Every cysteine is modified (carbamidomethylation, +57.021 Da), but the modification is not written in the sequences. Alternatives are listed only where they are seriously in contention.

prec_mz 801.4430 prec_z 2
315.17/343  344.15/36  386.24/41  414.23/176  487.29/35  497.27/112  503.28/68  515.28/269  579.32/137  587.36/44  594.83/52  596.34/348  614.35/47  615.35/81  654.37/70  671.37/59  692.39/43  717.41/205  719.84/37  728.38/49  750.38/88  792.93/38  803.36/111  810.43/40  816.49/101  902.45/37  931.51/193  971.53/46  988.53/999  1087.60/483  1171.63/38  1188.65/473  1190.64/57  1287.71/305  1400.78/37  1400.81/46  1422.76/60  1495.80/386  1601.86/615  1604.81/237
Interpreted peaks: {"y4": 503.28, "y5": 717.41, "y6": 816.49, "y7": 931.51, "y8": 988.53, "y9": 1087.60, "y10": 1188.65, "y10++": 594.83, "y11": 1287.71, "y12": 1400.81, "b3": 315.17, "b4": 414.23, "b5": 515.28, "b6": 614.35, "b7": 671.37, "b13++": 728.38, "y10-NH3": 1171.63, "y12-NH3++": 692.39, "b5-H2O": 497.27, "b6-H2O": 596.34, "a4": 386.24, "a5": 487.29, "parent-NH3++": 792.93}
Peptide call: SNIVTVGDVK(+86.04)EINK 0.90
Calculated mass: 1600.8672 Da
Mass error: +2.6 ppm
Bonds covered: 10 of 13
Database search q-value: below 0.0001
Protein's organism: Mus musculus
Observed mass: 1600.871 Da

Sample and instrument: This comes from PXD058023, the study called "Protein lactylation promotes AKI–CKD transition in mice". The material is from Mus musculus. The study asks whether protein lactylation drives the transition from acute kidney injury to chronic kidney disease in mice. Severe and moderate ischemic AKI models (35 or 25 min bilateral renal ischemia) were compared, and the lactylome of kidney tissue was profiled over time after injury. Sample details: material: kidney. Digestion protease: trypsin. Instrument: timsTOF Pro. The software merged each recognised isotope cluster into one peak at charge 1.